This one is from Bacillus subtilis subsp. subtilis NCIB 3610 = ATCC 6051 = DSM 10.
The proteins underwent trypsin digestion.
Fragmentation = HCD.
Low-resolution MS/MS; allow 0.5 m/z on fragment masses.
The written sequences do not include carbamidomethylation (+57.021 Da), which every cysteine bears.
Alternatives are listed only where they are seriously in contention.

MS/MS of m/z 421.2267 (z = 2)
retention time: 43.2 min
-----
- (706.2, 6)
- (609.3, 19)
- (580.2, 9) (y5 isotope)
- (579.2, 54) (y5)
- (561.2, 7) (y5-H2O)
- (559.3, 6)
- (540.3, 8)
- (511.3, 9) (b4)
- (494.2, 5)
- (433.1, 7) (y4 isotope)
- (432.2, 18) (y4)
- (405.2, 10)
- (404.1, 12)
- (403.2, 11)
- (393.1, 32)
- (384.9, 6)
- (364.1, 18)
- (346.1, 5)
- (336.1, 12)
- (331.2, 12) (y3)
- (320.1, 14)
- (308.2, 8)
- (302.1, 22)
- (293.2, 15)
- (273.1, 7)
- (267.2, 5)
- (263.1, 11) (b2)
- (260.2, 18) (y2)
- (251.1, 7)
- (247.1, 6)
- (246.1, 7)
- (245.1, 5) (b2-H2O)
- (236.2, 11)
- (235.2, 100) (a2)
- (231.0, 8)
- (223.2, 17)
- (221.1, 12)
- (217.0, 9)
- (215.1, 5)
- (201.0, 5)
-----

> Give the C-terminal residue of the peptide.
Residue: lysine (K).

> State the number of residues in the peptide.
7 residues long.

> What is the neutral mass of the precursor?
From (m/z − 1.00728) × 2 we get 840.439 Da.

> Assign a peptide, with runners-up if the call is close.
DFFTAIK [0.99]

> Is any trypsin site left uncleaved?
Zero missed sites.

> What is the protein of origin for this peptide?
Alpha-ketoglutaric semialdehyde dehydrogenase (gucD, P42236), residues 476 to 482.

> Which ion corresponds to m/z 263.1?
m/z 263.1, ion b2, the first 2 residues (DF), charge 1+.